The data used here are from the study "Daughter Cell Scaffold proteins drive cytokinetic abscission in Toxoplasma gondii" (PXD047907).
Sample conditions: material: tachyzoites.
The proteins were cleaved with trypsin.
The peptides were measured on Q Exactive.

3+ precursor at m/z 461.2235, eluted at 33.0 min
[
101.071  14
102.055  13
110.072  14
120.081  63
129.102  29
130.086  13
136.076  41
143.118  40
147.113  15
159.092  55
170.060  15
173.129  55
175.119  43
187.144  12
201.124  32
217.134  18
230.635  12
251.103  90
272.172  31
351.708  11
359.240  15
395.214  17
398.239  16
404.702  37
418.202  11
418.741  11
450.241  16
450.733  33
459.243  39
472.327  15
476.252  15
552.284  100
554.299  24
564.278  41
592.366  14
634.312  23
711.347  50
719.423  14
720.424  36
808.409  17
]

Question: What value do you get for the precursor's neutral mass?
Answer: 1380.649 Da [(m/z − 1.00728) × 3].

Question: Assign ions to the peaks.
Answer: 101.071 immonium Q; 102.055 immonium E; 136.076 immonium Y; 159.092 immonium W; 175.119 y1; 230.635 y3(2+); 251.103 a2; 395.214 y6(2+); 450.241 y7-H2O(2+); 450.733 y7-NH3(2+); 459.243 y7(2+); 552.284 y8(2+)

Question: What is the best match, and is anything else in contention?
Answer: DYWQTLDRER
ID confidence: confident
Competing matches: none found